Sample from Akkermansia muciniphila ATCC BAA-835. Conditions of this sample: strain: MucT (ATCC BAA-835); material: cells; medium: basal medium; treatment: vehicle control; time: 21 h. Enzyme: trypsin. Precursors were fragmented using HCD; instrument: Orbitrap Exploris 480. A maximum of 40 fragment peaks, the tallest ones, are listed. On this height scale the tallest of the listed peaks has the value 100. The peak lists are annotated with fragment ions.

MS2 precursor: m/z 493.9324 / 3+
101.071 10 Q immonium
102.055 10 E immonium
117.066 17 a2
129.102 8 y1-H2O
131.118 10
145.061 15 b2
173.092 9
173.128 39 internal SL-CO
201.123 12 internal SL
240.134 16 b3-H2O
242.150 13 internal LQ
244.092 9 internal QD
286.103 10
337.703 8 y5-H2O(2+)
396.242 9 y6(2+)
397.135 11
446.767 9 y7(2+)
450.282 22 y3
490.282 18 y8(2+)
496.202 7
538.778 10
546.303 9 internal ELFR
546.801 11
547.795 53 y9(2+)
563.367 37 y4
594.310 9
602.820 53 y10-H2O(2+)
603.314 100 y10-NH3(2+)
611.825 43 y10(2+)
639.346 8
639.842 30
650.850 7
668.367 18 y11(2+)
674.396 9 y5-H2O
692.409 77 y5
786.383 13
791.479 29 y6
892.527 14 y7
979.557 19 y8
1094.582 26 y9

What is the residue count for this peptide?
It has 13 residues.

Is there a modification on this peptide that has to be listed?
The answer is no.

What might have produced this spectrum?
GSLQDSTVELFRK, probability 0.99